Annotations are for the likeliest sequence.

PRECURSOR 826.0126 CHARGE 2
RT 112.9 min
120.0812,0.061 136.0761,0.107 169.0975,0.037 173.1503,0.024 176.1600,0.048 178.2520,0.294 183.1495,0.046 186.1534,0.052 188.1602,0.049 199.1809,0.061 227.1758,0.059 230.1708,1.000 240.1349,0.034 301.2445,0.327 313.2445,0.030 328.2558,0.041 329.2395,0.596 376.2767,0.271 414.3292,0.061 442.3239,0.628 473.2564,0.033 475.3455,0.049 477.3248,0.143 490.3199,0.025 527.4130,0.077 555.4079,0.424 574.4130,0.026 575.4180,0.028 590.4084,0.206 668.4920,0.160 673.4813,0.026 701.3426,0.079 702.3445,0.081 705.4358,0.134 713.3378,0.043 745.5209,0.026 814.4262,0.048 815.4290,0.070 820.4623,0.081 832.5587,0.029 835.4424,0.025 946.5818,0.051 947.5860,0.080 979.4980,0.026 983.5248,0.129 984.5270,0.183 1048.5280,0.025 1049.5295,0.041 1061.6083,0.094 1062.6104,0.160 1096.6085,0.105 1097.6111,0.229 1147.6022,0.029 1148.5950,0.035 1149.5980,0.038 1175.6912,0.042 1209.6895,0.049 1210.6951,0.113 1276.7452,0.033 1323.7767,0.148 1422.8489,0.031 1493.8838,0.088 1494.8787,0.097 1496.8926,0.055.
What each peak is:
376.2767 y1
477.3248 y2
590.4084 y3
705.4358 y4
820.4623 y5
983.5248 y6
1096.6085 y7
1209.6895 y8
329.2395 b1
442.3239 b2
555.4079 b3
668.4920 b4
946.5818 b6
1061.6083 b7
301.2445 a1
414.3292 a2
527.4130 a3
199.1809 int LI-CO
227.1758 int LI
136.0761 Imm-Y
230.1708 intact tag
Best hit: [TMT6plex]-VLIIYDDLTK[TMT6plex] 99%
Theoretical neutral mass: 1650.0010 Da
Error: +5.9 ppm
Explained intensity: 63%
Protein match: ATP synthase subunit alpha (atpA, B8FZ36)
Residues: 256-265

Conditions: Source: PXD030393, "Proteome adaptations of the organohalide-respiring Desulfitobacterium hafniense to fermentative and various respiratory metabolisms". Taxon: Desulfitobacterium hafniense DCB-2. Experimental condition: strain: DCB-2; material: cells; extract: OFF-Gel peptide fraction; fraction: 01. Digestion of the proteins employed trypsin. The fragmentation method was HCD, and the measurements were made on Orbitrap Fusion Lumos.